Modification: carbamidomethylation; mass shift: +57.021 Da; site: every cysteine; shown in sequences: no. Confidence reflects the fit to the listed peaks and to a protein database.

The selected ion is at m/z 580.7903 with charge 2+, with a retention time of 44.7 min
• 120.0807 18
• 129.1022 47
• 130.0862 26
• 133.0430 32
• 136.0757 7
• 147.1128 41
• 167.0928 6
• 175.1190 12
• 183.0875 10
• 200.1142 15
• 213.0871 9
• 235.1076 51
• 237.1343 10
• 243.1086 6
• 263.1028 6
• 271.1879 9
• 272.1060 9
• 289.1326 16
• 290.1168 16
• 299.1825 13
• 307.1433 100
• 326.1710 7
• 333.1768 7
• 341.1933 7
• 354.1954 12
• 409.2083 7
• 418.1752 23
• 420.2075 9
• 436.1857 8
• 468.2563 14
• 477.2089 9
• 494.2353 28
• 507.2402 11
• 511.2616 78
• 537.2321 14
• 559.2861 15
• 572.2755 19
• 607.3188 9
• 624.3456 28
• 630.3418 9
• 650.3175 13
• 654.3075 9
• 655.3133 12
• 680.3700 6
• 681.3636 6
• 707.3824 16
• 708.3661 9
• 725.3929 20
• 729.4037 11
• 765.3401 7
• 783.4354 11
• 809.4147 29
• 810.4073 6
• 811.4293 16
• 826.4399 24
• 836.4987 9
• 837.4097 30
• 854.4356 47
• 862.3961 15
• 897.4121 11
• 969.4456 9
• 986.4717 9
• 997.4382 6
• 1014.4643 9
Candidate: [Carbamyl]-RVPDITECK
Estimated confidence: high
Other candidates: -
Modified residues: carbamylation on the N-terminus; Chemical formula: C47H81N15O17S; Precursor mass error: +0.4 ppm; Bond coverage: 8 of 8; Protein's organism: Homo sapiens; Observed mass: 1159.566 Da; Stretches of unproven order: none
Matched peaks:
• 120.0807 18 (n/a)
• 129.1022 47 (y1-H2O)
• 130.0862 26 (y1-NH3)
• 133.0430 32 (immonium C(cam))
• 136.0757 7 (n/a)
• 147.1128 41 (y1)
• 167.0928 6 (n/a)
• 175.1190 12 (n/a)
• 183.0875 10 (n/a)
• 200.1142 15 (b1)
• 213.0871 9 (internal PD)
• 235.1076 51 (n/a)
• 237.1343 10 (n/a)
• 243.1086 6 (n/a)
• 263.1028 6 (n/a)
• 271.1879 9 (a2)
• 272.1060 9 (n/a)
• 289.1326 16 (y2-H2O)
• 290.1168 16 (y2-NH3)
• 299.1825 13 (b2)
• 307.1433 100 (y2)
• 326.1710 7 (internal PDI)
• 333.1768 7 (n/a)
• 341.1933 7 (n/a)
• 354.1954 12 (b6-H2O²⁺)
• 409.2083 7 (n/a)
• 418.1752 23 (y3-H2O)
• 420.2075 9 (n/a)
• 436.1857 8 (y3)
• 468.2563 14 (n/a)
• 477.2089 9 (n/a)
• 494.2353 28 (b4-NH3)
• 507.2402 11 (n/a)
• 511.2616 78 (b4)
• 537.2321 14 (y4)
• 559.2861 15 (n/a)
• 572.2755 19 (prec-NH3²⁺)
• 607.3188 9 (b5-NH3)
• 624.3456 28 (b5)
• 630.3418 9 (n/a)
• 650.3175 13 (y5)
• 654.3075 9 (n/a)
• 655.3133 12 (n/a)
• 680.3700 6 (n/a)
• 681.3636 6 (n/a)
• 707.3824 16 (b6-H2O)
• 708.3661 9 (b6-NH3)
• 725.3929 20 (b6)
• 729.4037 11 (n/a)
• 765.3401 7 (y6)
• 783.4354 11 (n/a)
• 809.4147 29 (n/a)
• 810.4073 6 (n/a)
• 811.4293 16 (n/a)
• 826.4399 24 (a7)
• 836.4987 9 (n/a)
• 837.4097 30 (b7-NH3)
• 854.4356 47 (b7)
• 862.3961 15 (y7)
• 897.4121 11 (n/a)
• 969.4456 9 (n/a)
• 986.4717 9 (a8)
• 997.4382 6 (b8-NH3)
• 1014.4643 9 (b8)
Probably co-isolated: DFNQFSSGEK/2 at m/z 579.76, with b2 263.10, y3 333.18, y4 420.21, y5 507.24, y6 654.31

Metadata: The sample was taken from Homo sapiens. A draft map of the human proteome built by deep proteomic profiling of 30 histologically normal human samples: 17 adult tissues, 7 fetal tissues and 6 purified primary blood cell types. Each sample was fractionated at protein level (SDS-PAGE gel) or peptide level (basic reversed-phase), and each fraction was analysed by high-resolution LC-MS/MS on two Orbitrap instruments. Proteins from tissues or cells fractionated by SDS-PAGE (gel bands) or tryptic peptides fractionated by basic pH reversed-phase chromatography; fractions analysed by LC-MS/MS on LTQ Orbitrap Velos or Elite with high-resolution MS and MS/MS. Conditions of this sample: clinical group: histologically normal; time: fetal; material: brain; extract: basic reversed-phase peptide fractionation; method: basic reversed-phase fractionation, LTQ Orbitrap Elite; fraction: 24. Proteins were cut into peptides with trypsin. The method of fragmentation was HCD.